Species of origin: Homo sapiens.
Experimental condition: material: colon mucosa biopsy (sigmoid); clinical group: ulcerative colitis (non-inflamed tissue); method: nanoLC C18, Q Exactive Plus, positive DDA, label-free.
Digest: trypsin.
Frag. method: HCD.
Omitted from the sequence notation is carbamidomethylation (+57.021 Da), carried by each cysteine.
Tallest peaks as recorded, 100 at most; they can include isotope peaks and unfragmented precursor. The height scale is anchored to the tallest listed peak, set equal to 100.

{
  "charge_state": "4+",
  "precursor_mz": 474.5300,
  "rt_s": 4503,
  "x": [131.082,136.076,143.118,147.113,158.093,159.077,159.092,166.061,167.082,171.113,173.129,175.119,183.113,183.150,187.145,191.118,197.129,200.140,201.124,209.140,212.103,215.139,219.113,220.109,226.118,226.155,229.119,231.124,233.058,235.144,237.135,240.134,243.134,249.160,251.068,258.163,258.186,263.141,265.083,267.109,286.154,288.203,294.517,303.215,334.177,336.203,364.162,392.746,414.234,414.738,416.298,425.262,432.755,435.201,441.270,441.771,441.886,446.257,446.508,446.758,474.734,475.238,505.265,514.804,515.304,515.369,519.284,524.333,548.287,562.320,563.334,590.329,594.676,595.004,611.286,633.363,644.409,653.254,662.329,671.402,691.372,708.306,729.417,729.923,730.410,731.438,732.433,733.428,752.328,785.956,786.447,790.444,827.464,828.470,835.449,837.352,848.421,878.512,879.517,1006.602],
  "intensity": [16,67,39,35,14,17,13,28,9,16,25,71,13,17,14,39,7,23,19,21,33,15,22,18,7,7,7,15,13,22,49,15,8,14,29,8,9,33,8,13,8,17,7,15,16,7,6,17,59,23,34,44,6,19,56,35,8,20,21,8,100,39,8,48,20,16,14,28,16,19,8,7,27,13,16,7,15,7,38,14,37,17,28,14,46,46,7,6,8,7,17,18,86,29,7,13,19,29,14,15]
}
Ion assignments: y1 175.12, y2 303.22, y3 416.30, y4 515.37, y4++ 258.19, y5 644.41, y6 731.44, y7 878.51, y8 1006.60, y8+++ 336.20, y12++ 729.42, y13++ 785.96, y14+++ 562.32, y15+++ 594.68, y15++++ 446.26, y1-NH3 158.09, y3-NH3++ 200.14, a2 183.15, y15++++ 13C 446.51, y15++++ 13C2 446.76, y12++ 13C 729.92, y7 13C 879.52
Proposed sequence: LPNLGKHEKFSEVLKR
Assignment confidence: confident
Other possibilities: none in contention
PTMs: none
Theoretical neutral mass: 1894.0789 Da
Mass error: +6.3 ppm
Intensity explained: 21%
Backbone bonds with an ion: 12 of 15
Source protein: Creatine kinase B-type (CKB, P12277)
Species: Homo sapiens
Stretches of unproven order: G5-E8